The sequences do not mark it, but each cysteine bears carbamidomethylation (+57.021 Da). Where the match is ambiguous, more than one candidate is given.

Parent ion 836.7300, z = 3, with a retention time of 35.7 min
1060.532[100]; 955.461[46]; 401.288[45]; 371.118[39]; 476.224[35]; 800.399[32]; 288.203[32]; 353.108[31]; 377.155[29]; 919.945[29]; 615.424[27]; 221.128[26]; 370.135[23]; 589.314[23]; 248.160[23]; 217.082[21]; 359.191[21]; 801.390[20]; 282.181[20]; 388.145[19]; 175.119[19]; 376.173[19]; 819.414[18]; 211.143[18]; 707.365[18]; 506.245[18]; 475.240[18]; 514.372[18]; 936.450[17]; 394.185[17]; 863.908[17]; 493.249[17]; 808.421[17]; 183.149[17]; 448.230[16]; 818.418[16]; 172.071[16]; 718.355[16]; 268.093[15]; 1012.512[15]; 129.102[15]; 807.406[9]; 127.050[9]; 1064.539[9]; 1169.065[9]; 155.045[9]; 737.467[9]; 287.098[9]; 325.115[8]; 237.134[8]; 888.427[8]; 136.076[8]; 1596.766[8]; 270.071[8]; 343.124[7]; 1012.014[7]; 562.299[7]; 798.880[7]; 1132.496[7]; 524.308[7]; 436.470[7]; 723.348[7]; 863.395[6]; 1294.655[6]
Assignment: GNDTPLALESTNTEKETSLEETK as its M+1 isotope [very likely, 90%]
PTMs: none
Elemental formula: C103H171N27O45
Backbone bonds with an ion: 13 of 22
Source protein: E3 ubiquitin-protein ligase HUWE1 (HUWE1, Q7Z6Z7)
Position in protein: 1719-1741
Species: Homo sapiens
Neutral mass: 2507.168 Da (M+1 peak)
Order not fixed by the main ion series: G1-N2, S10-E14, T17-L19, T22-K23
Matched peaks: y1-18 129.102 | b2-17 155.045 | b2 172.071 | y2 248.160 | b3-17 270.071 | int(PLA) 282.181 | b3 287.098 | y3-18 359.191 | b4-18 370.135 | b4-17 371.118 | b4 388.145 | y4 506.245 | int(PLALE) 524.308 | y14^2+ 798.880 | y7 807.406 | y15^2+ 863.395 | y16^2+ 919.945 | y8 936.450 | y17^2+ 955.461 | y18^2+ 1012.014 | y18^2+ 13C 1012.512 | y19^2+ 1060.532 | y9 1064.539 | y14 1596.766

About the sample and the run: Sample origin: Homo sapiens. Digestion protease: trypsin. The fragments were produced by HCD.